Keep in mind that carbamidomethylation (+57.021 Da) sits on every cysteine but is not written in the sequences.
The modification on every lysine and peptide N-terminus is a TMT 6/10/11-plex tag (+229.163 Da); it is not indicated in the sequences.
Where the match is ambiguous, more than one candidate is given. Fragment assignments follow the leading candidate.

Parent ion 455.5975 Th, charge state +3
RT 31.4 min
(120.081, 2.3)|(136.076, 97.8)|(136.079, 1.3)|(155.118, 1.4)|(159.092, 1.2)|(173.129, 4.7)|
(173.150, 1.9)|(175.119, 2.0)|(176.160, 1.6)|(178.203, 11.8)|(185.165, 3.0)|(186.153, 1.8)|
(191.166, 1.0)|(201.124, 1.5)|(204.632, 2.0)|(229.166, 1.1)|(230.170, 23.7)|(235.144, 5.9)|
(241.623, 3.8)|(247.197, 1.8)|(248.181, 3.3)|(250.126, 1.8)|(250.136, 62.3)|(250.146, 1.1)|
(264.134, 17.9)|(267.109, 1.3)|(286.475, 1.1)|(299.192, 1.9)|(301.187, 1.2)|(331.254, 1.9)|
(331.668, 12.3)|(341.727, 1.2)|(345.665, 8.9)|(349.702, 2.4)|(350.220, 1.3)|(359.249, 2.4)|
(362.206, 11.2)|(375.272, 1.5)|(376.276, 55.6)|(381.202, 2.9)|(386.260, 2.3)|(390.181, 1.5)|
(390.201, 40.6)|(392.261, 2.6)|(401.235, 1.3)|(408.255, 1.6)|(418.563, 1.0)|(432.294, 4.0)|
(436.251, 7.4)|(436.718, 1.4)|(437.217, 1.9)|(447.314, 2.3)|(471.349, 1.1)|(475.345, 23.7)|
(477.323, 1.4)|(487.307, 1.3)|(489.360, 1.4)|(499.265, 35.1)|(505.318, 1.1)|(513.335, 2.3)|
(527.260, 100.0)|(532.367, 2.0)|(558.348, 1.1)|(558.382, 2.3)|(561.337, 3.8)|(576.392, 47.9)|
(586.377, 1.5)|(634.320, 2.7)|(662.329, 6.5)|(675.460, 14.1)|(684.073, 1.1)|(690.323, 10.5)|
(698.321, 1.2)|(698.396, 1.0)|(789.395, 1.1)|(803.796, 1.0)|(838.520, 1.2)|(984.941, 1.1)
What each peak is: 376.276 -> y1; 475.345 -> y2; 576.392 -> y3; 675.460 -> y4; 838.520 -> y5; 390.201 -> b1; 527.260 -> b2; 264.134 -> b2++; 690.323 -> b3; 345.665 -> b3++; 789.395 -> b4; 359.249 -> y1-NH3; 558.382 -> y3-H2O; 436.718 -> b5-H2O++; 362.206 -> a1; 499.265 -> a2; 662.329 -> a3; 173.129 -> VT-CO internal; 201.124 -> VT internal; 136.076 -> imm. Y; 230.170 -> cleaved tag
Proposed sequence: CHYVTVK (confidence 99%)
Share of listed intensity explained: 73% | Bond coverage: 6 of 6 | Precursor neutral mass: 1363.771 Da | Peptide ends: one end was not made by the enzyme | Order not fixed by the main ion series: none

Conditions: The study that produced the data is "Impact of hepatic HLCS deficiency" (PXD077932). The analysed material came from Mus musculus. Experimental condition: run type: fraction series; material: liver; genotype: Hlcs floxed; time: 24 h fasted; tmt mix: eGFP-injected control and iCre-injected Hlcs liver knockout; fraction: 7. The digest was prepared with trypsin. MS instrument: Orbitrap Fusion Lumos | fragmentation: HCD.